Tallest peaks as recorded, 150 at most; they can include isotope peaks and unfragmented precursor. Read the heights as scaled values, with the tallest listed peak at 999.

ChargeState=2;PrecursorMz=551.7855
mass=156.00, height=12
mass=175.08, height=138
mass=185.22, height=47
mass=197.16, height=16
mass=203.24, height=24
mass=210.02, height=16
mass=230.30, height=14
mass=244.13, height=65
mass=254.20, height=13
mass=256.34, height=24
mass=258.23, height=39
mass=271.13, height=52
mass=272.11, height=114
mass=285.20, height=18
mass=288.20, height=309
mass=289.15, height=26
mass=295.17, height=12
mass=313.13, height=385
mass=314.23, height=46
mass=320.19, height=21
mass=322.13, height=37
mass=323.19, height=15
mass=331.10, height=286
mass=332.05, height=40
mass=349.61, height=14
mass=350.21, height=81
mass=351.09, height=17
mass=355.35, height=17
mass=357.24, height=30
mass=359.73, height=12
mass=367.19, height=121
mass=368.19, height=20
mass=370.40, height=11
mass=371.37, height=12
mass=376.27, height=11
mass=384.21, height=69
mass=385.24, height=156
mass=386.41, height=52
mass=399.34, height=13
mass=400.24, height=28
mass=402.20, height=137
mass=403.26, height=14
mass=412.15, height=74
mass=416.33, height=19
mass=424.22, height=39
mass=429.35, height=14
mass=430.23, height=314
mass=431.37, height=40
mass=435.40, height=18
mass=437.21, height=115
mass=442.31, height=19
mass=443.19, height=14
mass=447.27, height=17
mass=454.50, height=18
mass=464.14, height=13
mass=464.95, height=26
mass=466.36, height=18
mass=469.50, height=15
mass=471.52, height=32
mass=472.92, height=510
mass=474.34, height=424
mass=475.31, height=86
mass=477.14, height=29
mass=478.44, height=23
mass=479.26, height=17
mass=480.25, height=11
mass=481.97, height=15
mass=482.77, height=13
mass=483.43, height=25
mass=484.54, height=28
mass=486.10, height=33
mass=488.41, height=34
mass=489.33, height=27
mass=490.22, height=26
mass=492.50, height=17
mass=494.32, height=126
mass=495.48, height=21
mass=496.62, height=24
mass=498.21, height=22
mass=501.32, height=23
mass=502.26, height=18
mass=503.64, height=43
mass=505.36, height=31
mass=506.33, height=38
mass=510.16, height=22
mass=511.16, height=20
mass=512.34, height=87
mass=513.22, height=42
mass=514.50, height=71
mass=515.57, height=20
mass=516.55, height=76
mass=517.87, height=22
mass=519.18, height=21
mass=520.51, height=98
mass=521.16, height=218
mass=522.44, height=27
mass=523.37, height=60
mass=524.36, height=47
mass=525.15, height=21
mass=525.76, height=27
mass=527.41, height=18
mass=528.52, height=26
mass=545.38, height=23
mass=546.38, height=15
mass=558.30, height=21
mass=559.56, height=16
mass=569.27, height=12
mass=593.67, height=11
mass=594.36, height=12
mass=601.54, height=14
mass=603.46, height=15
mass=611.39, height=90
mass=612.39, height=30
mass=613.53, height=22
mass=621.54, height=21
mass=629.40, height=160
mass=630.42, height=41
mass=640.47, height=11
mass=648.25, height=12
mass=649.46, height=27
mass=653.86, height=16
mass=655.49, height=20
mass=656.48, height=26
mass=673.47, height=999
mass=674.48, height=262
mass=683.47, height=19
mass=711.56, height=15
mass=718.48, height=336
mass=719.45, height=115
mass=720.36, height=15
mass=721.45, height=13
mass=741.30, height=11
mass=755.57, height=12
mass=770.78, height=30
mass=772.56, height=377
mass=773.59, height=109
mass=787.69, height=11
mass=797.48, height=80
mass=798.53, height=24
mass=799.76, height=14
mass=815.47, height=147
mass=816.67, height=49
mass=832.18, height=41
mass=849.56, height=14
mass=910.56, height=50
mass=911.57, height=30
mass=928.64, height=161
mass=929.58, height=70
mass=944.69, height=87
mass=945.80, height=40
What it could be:
1. GTD(cam)VQAWIR (prob. 90%)
Monoisotopic mass: 1101.5567 Da | Matched intensity: 55% | Backbone bonds with an ion: 7 of 8 | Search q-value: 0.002 | Protein match: Lysozyme C (LYZ, P00698) | Protein positions: 135-143
Fragment assignments: 175.08 (y1+); 288.20 (y2+); 313.13 (b3-H2O+); 331.10 (b3+); 412.15 (b4-H2O+); 430.23 (b4+); 431.37 (b4+ 13C); 472.92 (y7++); 474.34 (y3+); 475.31 (y3+ 13C); 545.38 (y4+); 558.30 (b5+); 611.39 (b6-H2O+); 629.40 (b6+); 630.42 (b6+ 13C); 673.47 (y5+); 674.48 (y5+ 13C); 772.56 (y6+); 773.59 (y6+ 13C); 797.48 (b7-H2O+); 798.53 (b7-H2O+ 13C); 815.47 (b7+); 816.67 (b7+ 13C); 910.56 (b8-H2O+); 928.64 (b8+); 929.58 (b8+ 13C); 944.69 (y7+); 945.80 (y7+ 13C)

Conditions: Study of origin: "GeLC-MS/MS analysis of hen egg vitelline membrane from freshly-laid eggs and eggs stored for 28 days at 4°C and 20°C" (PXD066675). organism=Gallus gallus. The sample: strain: Lohmann Tradition laying hens; material: egg vitelline membrane; time: 28 days storage; treatment: storage at 20 °C. The sample was digested using trypsin. Instrument = LTQ Orbitrap Velos. Fragment masses are of low resolution, good to about 0.5 m/z.